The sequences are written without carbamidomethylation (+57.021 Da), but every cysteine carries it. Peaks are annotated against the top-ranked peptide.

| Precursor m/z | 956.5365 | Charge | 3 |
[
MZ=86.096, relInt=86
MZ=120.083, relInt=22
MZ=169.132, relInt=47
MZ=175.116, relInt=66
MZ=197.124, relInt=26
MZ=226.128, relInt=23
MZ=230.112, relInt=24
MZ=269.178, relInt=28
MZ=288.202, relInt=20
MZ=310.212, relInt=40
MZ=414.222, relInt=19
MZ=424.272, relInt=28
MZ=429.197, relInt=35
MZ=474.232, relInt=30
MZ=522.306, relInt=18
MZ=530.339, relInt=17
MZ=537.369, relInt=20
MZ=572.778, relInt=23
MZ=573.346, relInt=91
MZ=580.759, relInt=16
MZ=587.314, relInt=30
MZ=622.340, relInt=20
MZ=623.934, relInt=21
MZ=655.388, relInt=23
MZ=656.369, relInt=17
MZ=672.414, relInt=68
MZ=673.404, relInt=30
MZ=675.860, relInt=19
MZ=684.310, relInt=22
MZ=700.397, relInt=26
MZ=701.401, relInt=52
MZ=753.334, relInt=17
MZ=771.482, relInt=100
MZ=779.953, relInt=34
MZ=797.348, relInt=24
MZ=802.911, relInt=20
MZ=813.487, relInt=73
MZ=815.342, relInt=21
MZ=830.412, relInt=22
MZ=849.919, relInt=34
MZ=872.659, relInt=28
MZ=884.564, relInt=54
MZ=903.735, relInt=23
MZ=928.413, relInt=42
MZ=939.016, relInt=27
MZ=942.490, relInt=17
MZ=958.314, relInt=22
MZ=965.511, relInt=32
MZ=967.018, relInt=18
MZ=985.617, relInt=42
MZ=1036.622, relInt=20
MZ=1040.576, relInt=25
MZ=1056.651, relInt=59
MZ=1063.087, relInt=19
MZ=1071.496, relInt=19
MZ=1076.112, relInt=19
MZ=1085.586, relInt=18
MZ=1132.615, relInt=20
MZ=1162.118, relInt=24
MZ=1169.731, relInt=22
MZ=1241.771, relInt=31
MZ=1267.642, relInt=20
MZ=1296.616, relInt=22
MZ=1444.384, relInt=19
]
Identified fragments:
175.116,y1
288.202,y2
573.346,y4
672.414,y5
771.482,y6
884.564,y7
985.617,y8
1056.651,y9
1169.731,y10
474.232,b5
587.314,b6
700.397,b7
813.487,b8
655.388,y5-NH3
1132.615,y20-NH3++
310.212,int PVL
429.197,int IAED
86.096,immonium L/I
Suggested sequence: GGYPVLIIAEDIEQEALATLVVNK[+43.0058]LR (probable, 90%)
Modifications: carbamylation on K24
Molecular formula: C129H215N33O40
Calculated monoisotopic mass: 2866.5804 Da
Precursor error: +2.5 ppm
Intensity explained: 44%
Bond coverage: 13 of 25
From protein: RuBisCO large subunit-binding protein subunit beta (L484_002945, W9QWD3)
Measured neutral mass: 2866.588 Da
Order not fixed by the main ion series: G1-V5, A9-A16, N23-K24

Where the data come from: This one is from Morus alba. Sample conditions: material: suspension culture cells; extract: total protein, phenol extraction, tryptic digest. Proteins were proteolysed with trypsin. Acquired on 6550 iFunnel Q-TOF LC/MS with CID.